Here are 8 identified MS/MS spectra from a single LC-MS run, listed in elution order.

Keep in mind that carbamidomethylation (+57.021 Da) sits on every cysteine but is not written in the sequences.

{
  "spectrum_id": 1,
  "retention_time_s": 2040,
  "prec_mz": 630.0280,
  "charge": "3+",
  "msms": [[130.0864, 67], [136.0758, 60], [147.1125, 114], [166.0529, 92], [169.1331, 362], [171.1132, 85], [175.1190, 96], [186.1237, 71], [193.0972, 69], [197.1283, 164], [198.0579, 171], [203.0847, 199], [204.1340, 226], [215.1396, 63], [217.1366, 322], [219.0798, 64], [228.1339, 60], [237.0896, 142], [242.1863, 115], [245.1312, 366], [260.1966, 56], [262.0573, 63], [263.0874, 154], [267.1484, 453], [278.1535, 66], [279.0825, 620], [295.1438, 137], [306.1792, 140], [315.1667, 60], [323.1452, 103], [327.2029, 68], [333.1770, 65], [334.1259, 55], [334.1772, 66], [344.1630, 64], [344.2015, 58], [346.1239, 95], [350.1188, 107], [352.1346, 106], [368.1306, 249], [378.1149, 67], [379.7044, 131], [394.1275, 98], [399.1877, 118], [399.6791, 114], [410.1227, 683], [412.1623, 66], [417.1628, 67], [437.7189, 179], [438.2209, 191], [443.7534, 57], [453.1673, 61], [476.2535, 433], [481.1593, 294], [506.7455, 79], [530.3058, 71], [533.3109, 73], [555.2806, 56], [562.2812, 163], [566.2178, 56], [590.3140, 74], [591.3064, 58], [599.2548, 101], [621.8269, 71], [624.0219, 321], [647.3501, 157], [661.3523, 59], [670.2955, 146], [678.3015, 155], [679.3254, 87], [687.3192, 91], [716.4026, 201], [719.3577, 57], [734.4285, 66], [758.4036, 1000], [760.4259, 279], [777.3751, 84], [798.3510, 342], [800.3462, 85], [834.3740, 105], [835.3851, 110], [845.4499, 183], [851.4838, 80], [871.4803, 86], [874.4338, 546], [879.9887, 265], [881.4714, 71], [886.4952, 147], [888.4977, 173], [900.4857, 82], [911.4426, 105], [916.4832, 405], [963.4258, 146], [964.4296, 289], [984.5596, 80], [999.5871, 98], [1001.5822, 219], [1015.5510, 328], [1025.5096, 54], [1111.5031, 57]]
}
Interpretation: KGSFLNIQLKPVTQEGK via the M+1 peak (very strong, 99%)
Modifications: none
Calculated mass: 1886.0625 Da
Bonds covered: 14 of 16
Taxon: Psylliodes chrysocephalus
Precursor neutral mass: 1887.062 Da (M+1 peak)
Ions assigned: y1-NH3 at 130.0864; y1 at 147.1125; b2 at 186.1237; y2 at 204.1340; y3-H2O at 315.1667; y3 at 333.1770; y7++ at 379.7044; y8++ at 443.7534; b5 at 533.3109; int PVTQE at 555.2806; y5 at 562.2812; prec-NH3+++ at 624.0219; b6 at 647.3501; y6 at 661.3523; y13++ at 734.4285; y7 at 758.4036; b7 at 760.4259; y15++ at 851.4838; y16++ at 879.9887; y8 at 886.4952; b8 at 888.4977; b9-NH3 at 984.5596; y9 at 999.5871; b9 at 1001.5822

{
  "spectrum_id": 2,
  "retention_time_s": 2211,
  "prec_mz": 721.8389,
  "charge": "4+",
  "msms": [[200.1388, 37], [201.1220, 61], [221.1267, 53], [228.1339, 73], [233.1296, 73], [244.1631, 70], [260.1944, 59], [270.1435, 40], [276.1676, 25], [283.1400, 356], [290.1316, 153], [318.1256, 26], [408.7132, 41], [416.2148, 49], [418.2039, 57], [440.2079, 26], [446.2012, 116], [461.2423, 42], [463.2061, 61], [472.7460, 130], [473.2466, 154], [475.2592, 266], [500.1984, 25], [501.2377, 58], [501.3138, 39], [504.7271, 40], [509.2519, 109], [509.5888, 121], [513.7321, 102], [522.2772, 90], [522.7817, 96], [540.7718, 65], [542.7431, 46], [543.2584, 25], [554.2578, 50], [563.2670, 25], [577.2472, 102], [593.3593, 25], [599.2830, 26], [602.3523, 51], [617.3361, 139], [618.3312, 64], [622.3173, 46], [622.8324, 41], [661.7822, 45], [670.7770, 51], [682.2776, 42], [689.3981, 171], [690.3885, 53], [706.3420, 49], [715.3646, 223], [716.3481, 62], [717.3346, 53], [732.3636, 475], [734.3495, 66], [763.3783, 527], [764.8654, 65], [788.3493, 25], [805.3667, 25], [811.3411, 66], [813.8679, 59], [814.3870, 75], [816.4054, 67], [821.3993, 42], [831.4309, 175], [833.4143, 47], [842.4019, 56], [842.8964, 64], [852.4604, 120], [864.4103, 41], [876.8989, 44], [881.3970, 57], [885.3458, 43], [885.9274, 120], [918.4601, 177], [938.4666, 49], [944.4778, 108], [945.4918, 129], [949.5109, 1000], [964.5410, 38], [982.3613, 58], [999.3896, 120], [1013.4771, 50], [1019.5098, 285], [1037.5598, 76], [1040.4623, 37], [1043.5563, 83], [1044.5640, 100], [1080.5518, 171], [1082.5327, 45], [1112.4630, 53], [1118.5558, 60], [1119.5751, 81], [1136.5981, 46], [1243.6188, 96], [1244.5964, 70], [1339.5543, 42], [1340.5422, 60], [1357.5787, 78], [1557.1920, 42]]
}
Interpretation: WMAEHTENLSGTPGQYMPYSTTRPK via the M+2 peak (very strong, 99%)
Modifications: none
Calculated mass: 2881.3163 Da
Bonds covered: 14 of 24
Taxon: Psylliodes chrysocephalus
Precursor neutral mass: 2883.326 Da (M+2 peak)
Ions assigned: y2 at 244.1631; int PGQ at 283.1400; a2 at 290.1316; b2 at 318.1256; int PGQY at 446.2012; y8++ at 475.2592; b8++ at 500.1984; y4 at 501.3138; y13+++ at 509.2519; y13+++ isotope at 509.5888; y9++ at 540.7718; y5 at 602.3523; y10++ at 622.3173; b12-NH3++ at 670.7770; y6 at 689.3981; y12-NH3++ at 706.3420; y13++ at 763.3783; b15-H2O++ at 811.3411; y15-H2O++ at 833.4143; y15++ at 842.4019; y15++ isotope at 842.8964; y7 at 852.4604; b7 at 885.3458; y16++ at 885.9274; y8 at 949.5109; b8-NH3 at 982.3613; b8 at 999.3896; y9 at 1080.5518; b9 at 1112.4630; y10 at 1243.6188; b12-H2O at 1339.5543; b12-NH3 at 1340.5422; b12 at 1357.5787

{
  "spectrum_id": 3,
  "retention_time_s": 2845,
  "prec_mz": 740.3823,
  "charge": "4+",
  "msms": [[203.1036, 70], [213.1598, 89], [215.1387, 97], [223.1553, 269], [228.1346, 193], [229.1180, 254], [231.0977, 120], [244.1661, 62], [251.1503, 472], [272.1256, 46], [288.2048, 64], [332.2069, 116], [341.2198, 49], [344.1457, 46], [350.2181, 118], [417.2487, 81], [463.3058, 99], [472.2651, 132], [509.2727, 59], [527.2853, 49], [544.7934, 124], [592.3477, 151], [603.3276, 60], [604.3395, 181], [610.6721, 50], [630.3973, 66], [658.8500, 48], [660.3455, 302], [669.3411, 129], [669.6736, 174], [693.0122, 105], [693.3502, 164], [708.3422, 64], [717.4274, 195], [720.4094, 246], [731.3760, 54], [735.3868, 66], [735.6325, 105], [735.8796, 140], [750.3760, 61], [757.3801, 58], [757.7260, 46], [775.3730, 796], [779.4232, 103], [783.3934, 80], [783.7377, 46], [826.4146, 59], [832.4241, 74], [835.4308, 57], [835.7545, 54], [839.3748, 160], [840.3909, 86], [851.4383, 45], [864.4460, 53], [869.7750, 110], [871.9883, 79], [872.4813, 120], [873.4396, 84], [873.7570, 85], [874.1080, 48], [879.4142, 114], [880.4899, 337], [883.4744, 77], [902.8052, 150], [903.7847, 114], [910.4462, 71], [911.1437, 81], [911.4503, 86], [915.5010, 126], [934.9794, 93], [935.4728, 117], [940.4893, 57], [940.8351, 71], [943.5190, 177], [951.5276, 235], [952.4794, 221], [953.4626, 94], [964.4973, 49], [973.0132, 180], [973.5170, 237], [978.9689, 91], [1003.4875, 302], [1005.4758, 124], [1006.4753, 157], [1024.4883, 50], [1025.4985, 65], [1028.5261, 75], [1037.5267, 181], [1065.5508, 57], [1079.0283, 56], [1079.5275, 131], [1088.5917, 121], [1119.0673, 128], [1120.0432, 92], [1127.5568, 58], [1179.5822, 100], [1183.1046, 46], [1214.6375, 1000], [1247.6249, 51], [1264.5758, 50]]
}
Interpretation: HLVLEQYEDSGKLQVEHAYINTITR via the M+2 peak (very strong, 98%)
Modifications: none
Calculated mass: 2955.5090 Da
Bonds covered: 17 of 24
Taxon: Psylliodes chrysocephalus
Precursor neutral mass: 2957.500 Da (M+2 peak)
Ions assigned: a2 at 223.1553; b2 at 251.1503; b3-H2O at 332.2069; int LQV at 341.2198; b3 at 350.2181; b4 at 463.3058; y9++ at 544.7934; b5 at 592.3477; y5 at 604.3395; y16+++ at 610.6721; y11++ at 658.8500; b17+++ at 669.3411; b17+++ isotope at 669.6736; b18+++ at 693.0122; b18+++ isotope at 693.3502; y6 at 717.4274; b6 at 720.4094; prec-H2O++++ at 735.3868; prec-NH3++++ at 735.6325; prec-NH3++++ isotope at 735.8796; y13++ at 779.4232; y22+++ at 869.7750; y15++ at 871.9883; y7 at 880.4899; b7 at 883.4744; y23+++ at 902.8052; y16++ at 915.5010; b16++ at 934.9794; b16++ isotope at 935.4728; y24+++ at 940.4893; y8 at 951.5276; y17-NH3++ at 964.4973; y17++ at 973.0132; y17++ isotope at 973.5170; b17++ at 1003.4875; y18-H2O++ at 1028.5261; y18++ at 1037.5267; y9 at 1088.5917; y19++ at 1119.0673; b9 at 1127.5568; y20++ at 1183.1046; y21++ at 1247.6249

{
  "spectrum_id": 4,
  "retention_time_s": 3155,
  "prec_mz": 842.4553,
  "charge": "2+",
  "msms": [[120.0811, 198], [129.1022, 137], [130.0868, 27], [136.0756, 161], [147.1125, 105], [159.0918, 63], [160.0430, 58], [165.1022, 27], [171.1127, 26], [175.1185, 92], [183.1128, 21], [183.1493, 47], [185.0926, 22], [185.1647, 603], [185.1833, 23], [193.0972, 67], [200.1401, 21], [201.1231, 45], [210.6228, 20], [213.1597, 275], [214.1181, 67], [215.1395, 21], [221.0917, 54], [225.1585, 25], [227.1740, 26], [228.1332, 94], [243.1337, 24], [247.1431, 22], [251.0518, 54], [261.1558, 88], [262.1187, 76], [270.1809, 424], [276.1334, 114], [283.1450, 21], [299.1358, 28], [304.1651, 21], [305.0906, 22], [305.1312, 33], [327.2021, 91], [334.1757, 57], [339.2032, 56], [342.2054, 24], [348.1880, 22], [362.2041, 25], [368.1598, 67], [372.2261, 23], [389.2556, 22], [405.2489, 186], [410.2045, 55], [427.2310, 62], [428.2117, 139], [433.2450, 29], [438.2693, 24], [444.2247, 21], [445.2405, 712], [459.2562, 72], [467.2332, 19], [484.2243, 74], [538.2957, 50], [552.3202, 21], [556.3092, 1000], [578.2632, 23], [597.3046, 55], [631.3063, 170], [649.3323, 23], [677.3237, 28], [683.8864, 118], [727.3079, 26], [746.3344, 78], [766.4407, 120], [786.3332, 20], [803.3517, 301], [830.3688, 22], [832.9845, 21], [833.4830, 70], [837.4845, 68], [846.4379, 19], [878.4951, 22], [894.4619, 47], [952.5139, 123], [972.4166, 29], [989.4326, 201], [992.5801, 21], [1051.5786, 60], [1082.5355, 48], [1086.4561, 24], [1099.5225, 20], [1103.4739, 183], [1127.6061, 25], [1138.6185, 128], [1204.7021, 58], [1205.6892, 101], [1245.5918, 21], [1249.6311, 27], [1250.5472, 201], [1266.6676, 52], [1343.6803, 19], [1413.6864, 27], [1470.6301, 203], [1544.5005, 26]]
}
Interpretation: LGVFQSVDAPIPPSQK via the M+1 peak (strong, 90%)
Modifications: none
Calculated mass: 1681.9039 Da
Bonds covered: 12 of 15
Taxon: Psylliodes chrysocephalus
Precursor neutral mass: 1682.896 Da (M+1 peak)
Ions assigned: immonium F at 120.0811; y1-H2O at 129.1022; y1-NH3 at 130.0868; y1 at 147.1125; b2 at 171.1127; b3 at 270.1809; int GVF at 304.1651; y3 at 362.2041; int PIPP at 405.2489; int PPSQ at 410.2045; y4 at 459.2562; y5-H2O at 538.2957; y5 at 556.3092; y7 at 766.4407; y8 at 837.4845; b8 at 846.4379; y9 at 952.5139; y10 at 1051.5786; b11 at 1127.6061; y11 at 1138.6185; y12-NH3 at 1249.6311; y12 at 1266.6676

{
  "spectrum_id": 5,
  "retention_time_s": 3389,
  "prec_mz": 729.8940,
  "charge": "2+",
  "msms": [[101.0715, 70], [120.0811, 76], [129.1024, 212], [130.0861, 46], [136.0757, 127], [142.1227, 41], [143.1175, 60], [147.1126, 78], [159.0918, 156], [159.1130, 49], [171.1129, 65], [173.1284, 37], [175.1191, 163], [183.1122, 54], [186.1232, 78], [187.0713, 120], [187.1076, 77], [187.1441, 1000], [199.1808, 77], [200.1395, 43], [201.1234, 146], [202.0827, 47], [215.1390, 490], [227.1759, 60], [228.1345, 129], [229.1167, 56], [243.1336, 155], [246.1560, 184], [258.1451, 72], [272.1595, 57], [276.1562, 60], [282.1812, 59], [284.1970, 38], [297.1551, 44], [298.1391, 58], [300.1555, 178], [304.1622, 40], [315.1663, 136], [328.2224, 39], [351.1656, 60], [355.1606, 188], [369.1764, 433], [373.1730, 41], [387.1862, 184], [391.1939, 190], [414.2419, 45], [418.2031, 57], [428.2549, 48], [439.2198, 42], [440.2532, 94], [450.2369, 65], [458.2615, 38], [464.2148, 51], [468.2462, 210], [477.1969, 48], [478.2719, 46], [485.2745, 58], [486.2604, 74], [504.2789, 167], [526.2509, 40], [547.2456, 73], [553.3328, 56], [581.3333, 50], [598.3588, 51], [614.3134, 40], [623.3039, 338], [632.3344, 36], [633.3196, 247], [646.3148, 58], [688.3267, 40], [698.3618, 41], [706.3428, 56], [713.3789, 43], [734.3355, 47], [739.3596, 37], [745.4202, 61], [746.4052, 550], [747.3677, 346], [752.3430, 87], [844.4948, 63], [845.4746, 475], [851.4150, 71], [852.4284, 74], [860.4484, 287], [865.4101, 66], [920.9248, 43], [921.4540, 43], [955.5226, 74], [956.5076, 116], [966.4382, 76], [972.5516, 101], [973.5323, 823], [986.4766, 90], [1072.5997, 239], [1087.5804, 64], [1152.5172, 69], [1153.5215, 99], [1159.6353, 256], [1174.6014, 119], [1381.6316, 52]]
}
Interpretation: ADLSVQVIQ(deam)LSER (very strong, 99%)
Modifications: deamidation on Q9
Calculated mass: 1457.7726 Da
Mass error: +0.6 ppm
Bonds covered: 11 of 12
Taxon: Psylliodes chrysocephalus
Precursor neutral mass: 1457.773 Da
Ions assigned: immonium Q at 101.0715; y1 at 175.1191; b2 at 187.0713; a3 at 272.1595; int SVQ-H2O at 297.1551; b3 at 300.1555; y2 at 304.1622; int SVQ at 315.1663; b4-H2O at 369.1764; b4 at 387.1862; y3 at 391.1939; a5 at 458.2615; b5-H2O at 468.2462; b5 at 486.2604; y4 at 504.2789; b6 at 614.3134; y5 at 633.3196; b7 at 713.3789; y6 at 746.4052; y7 at 845.4746; y8-NH3 at 956.5076; y8 at 973.5323; y9 at 1072.5997; y10 at 1159.6353

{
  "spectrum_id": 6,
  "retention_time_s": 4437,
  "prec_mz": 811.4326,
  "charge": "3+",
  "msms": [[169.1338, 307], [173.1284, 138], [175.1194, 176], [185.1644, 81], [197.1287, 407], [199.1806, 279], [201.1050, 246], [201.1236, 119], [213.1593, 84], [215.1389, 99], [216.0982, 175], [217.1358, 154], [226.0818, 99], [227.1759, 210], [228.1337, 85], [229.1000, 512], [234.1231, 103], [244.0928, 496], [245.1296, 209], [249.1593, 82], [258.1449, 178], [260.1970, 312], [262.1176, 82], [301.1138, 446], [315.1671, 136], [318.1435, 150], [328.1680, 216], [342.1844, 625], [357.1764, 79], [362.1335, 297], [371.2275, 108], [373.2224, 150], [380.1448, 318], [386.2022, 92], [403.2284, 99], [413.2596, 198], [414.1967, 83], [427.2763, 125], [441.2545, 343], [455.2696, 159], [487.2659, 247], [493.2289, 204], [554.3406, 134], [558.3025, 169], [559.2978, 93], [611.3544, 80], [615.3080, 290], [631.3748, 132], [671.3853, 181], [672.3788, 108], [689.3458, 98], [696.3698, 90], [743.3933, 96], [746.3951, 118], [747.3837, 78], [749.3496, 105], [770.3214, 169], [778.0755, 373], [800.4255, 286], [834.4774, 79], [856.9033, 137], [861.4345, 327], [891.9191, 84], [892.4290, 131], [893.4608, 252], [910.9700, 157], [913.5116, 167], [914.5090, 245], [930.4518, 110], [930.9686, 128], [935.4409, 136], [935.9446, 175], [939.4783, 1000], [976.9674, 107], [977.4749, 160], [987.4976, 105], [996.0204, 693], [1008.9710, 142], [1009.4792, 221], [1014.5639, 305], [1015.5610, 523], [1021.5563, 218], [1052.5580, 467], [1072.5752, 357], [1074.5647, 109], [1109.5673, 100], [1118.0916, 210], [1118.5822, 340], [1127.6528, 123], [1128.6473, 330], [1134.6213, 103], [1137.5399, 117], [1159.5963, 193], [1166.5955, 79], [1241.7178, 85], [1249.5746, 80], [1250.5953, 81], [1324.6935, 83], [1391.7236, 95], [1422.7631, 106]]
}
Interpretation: VPMLIGVNSEEQLKFDLEELK via the M+1 peak (very strong, 99%)
Modifications: none
Calculated mass: 2430.2716 Da
Bonds covered: 14 of 20
Taxon: Psylliodes chrysocephalus
Precursor neutral mass: 2431.276 Da (M+1 peak)
Ions assigned: a2 at 169.1338; b2 at 197.1287; y2 at 260.1970; b3 at 328.1680; int PML at 342.1844; y3-H2O at 371.2275; a4 at 413.2596; b4 at 441.2545; int PMLI at 455.2696; b5 at 554.3406; b6 at 611.3544; y5 at 631.3748; y11++ at 696.3698; y6 at 746.3951; y20+++ at 778.0755; y14++ at 861.4345; y7 at 893.4608; y15++ at 910.9700; y16-NH3++ at 930.9686; y16++ at 939.4783; y17-NH3++ at 987.4976; y17++ at 996.0204; y8 at 1021.5563; y18++ at 1052.5580; y19-NH3++ at 1109.5673; y19++ at 1118.0916; y9 at 1134.6213; y20++ at 1166.5955; y11 at 1391.7236

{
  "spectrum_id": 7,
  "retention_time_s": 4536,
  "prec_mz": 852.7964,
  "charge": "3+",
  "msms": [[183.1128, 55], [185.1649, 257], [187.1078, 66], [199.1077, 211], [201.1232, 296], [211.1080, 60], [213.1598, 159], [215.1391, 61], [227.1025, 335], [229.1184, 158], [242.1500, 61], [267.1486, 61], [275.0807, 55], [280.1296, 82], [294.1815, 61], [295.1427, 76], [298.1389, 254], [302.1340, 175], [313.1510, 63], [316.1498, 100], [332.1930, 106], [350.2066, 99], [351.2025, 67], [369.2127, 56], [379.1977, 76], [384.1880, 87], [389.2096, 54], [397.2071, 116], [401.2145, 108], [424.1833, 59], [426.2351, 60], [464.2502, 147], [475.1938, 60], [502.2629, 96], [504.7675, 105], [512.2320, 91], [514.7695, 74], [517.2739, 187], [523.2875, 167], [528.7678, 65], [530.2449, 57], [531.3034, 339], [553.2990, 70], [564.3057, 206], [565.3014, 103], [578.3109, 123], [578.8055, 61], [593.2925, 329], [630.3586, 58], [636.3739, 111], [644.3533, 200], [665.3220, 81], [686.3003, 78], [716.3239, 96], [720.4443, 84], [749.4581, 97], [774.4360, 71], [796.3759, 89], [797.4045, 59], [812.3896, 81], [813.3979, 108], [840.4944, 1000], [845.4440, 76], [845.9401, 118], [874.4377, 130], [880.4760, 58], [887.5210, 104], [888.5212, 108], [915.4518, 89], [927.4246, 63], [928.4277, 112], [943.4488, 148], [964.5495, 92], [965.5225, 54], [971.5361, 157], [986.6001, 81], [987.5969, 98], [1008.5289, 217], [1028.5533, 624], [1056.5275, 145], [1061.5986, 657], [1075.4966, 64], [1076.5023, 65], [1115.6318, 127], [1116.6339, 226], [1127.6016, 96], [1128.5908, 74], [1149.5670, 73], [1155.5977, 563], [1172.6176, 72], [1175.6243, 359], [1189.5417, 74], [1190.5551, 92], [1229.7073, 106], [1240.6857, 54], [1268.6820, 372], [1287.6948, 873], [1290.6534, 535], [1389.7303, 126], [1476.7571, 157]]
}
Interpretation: VLSGLLHCQFIPEPSQLLTQFK via the M+1 peak (very strong, 99%)
Modifications: only the fixed ones
Calculated mass: 2554.3618 Da
Bonds covered: 13 of 21
Taxon: Psylliodes chrysocephalus
Precursor neutral mass: 2555.367 Da (M+1 peak)
Ions assigned: a2 at 185.1649; b2 at 213.1598; y2 at 294.1815; int PSQ-H2O at 295.1427; int PSQ at 313.1510; int PSQL at 426.2351; b9++ at 504.7675; y4 at 523.2875; y9++ at 531.3034; b10++ at 578.3109; y5 at 636.3739; y11++ at 644.3533; b7 at 720.4443; y6 at 749.4581; y13++ at 774.4360; b8 at 880.4760; y8 at 964.5495; b9 at 1008.5289; y9 at 1061.5986; a10 at 1127.6016; y19++ at 1128.5908; b10 at 1155.5977; y10-H2O at 1172.6176; a11 at 1240.6857; b11 at 1268.6820; y11 at 1287.6948; b13-H2O at 1476.7571

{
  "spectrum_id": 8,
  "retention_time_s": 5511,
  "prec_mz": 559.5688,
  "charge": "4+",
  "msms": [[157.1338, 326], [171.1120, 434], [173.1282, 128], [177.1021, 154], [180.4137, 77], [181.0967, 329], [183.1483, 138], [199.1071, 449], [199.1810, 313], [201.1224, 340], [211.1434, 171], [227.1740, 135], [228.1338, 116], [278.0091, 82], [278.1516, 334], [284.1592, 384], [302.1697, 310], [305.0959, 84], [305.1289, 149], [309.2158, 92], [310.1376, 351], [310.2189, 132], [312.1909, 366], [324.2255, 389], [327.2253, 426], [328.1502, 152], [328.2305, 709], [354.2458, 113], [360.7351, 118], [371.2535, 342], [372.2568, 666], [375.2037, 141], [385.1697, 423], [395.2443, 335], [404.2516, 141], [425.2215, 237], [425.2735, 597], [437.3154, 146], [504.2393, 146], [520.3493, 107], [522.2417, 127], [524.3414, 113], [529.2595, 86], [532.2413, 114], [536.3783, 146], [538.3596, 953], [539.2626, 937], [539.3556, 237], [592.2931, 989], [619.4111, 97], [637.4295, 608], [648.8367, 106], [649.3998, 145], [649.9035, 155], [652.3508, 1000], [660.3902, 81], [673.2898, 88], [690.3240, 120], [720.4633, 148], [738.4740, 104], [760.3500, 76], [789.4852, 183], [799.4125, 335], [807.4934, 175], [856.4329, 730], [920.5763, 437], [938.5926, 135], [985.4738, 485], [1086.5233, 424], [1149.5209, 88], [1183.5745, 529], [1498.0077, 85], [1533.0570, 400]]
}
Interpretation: TPILLVTSLIPTEGFINFMK via the M+1 peak (very strong, 99%)
Modifications: none
Calculated mass: 2233.2432 Da
Bonds covered: 16 of 19
Taxon: Psylliodes chrysocephalus
Precursor neutral mass: 2234.246 Da (M+1 peak)
Ions assigned: a2 at 171.1120; int VT-CO at 173.1282; b2-H2O at 181.0967; int PI-CO at 183.1483; b2 at 199.1071; int IL-CO at 199.1810; int VT at 201.1224; int PI at 211.1434; int IL at 227.1740; int IN at 228.1338; y2 at 278.1516; int TSL-H2O at 284.1592; int TSL at 302.1697; int PTE-H2O at 310.1376; b3 at 312.1909; int PIL at 324.2255; int PTE at 328.1502; int FIN at 375.2037; int PTEG at 385.1697; y3 at 425.2215; b4 at 425.2735; b5-H2O at 520.3493; y4-NH3 at 522.2417; int PTEGF at 532.2413; int PILLV at 536.3783; b5 at 538.3596; y4 at 539.2626; y10++ at 592.2931; b6-H2O at 619.4111; b6 at 637.4295; y11++ at 648.8367; y5 at 652.3508; b7-H2O at 720.4633; b7 at 738.4740; y6 at 799.4125; b8-H2O at 807.4934; y7 at 856.4329; b9-H2O at 920.5763; b9 at 938.5926; y8 at 985.4738; y9 at 1086.5233; y10 at 1183.5745

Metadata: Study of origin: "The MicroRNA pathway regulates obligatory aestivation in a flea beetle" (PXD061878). Organism of origin: Psylliodes chrysocephalus. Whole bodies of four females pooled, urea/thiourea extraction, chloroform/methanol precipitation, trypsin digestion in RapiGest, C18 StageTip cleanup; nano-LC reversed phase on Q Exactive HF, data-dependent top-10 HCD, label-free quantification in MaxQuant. Sample conditions: material: whole body, adult females (pool of 4). Protein digestion was performed with trypsin. Frag. method: HCD.